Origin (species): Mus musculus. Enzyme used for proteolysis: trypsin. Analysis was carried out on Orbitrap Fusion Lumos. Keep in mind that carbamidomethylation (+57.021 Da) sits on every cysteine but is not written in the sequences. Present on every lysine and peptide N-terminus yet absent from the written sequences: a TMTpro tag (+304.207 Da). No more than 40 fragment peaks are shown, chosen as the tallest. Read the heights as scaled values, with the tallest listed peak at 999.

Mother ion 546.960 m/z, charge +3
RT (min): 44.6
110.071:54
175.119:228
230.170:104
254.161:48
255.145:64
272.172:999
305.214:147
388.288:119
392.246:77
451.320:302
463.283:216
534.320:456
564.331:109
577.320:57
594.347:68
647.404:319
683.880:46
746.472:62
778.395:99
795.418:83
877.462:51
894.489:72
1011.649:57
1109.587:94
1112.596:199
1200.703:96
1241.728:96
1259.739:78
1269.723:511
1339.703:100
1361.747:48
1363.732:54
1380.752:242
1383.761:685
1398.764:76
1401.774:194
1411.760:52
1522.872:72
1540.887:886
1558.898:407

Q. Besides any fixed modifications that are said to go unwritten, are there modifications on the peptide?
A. Yes, as follows: phosphorylation on S10.

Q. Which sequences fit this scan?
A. {"SAAIVNSPRS[+79.9663]PR": "very high, 98%"}

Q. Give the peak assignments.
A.
272.172: y2
1269.723: b10-H3PO4
534.320: b3
647.404: b4
175.119: y1
463.283: b2
305.214: tag ion
1200.703: b9
795.418: y7-H3PO4
392.246: b1
894.489: y8-H3PO4
594.347: y5-H3PO4
255.145: y2-NH3
746.472: b5
254.161: y2-H2O

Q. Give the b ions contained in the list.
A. b1, b2, b3, b4, b5 and b9.

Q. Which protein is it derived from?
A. DNA-binding protein Rfx5 (Rfx5, Q9JL61), residues 529 to 540.

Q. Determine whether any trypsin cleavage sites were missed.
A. Uncut after R9; total 1.